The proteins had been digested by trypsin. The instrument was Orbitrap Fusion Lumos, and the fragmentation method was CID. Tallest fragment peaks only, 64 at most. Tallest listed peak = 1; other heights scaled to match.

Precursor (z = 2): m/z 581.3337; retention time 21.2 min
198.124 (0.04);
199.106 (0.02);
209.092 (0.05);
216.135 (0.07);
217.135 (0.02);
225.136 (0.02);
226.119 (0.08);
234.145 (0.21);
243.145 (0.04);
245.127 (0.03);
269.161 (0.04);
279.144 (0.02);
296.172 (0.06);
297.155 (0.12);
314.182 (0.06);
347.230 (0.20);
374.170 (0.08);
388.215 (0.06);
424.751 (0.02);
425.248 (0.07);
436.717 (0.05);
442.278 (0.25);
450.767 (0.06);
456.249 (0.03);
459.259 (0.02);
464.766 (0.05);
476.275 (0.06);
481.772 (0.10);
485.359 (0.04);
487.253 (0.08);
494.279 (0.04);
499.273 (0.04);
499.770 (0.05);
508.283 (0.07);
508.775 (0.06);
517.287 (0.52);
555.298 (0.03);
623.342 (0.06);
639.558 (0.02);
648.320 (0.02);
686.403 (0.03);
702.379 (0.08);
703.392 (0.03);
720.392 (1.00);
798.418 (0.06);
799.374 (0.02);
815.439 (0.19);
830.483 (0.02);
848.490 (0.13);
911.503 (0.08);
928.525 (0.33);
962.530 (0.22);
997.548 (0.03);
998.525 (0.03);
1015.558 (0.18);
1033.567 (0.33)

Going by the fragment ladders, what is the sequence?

Neutral mass 1160.653 Da (precursor m/z 581.3337, 2+).

y ladder, starting at 19.018 for water plus a proton, read from the C-terminus:
y2 234.145: +215.127 = maybe K + S; order not shown
y3 347.230: +113.085 = L/I
y4 476.275: +129.045 = E
y5 623.342: +147.067 = F
y6 720.392: +97.050 = P
y7 848.490: +128.098 = K
y8 962.530: +114.040 = N
y9 1033.567: +71.037 = A
Last y ion to MH+: 128.09 = K

b series, read from the N-terminus, starting from a proton (1.007):
b(n) 314.182: +313.175 = a gap, not read here
b(n) 442.278: +128.096 = K
b(n) 686.403: +244.125 = maybe F + P, or L/I + M; order not shown
b(n) 815.439: +129.036 = E
b(n) 928.525: +113.086 = L/I
b(n) 1015.558: +87.033 = S
Mass difference, last b ion to MH+ minus H2O: 128.09 = K

The matching peptide is KANKPFEISK; 1160.655 Da is its calculated mass. Caveat: nothing in these steps tells L from I.

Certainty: 0.99
Explained peaks: 720.392 [y6], 517.287 [y9 2+], 1033.567 [y9], 928.525 [b8], 442.278 [b4], 962.530 [y8], 234.145 [y2], 347.230 [y3], 815.439 [b7], 1015.558 [b9], 848.490 [y7], 297.155 [b3-NH3], 481.772 [y8 2+], 911.503 [b8-NH3], 702.379 [y6-H2O], 374.170 [internal PFE], 487.253 [internal PFEI], 508.283 [b9 2+], 425.248 [b4-NH3], 216.135 [y2-H2O], 296.172 [b3-H2O], 476.275 [y4], 508.775 [y9-NH3 2+], 314.182 [b3], 798.418 [b7-NH3], 623.342 [y5], 499.770 [b9-NH3 2+], 464.766 [b8 2+], 499.273 [b9-H2O 2+], 243.145 [internal NK], 998.525 [b9-NH3], 686.403 [b6], 245.127 [internal PF], 997.548 [b9-H2O], 456.249 [b8-NH3 2+], 217.135 [internal PF-CO], 424.751 [y7 2+], 830.483 [y7-H2O]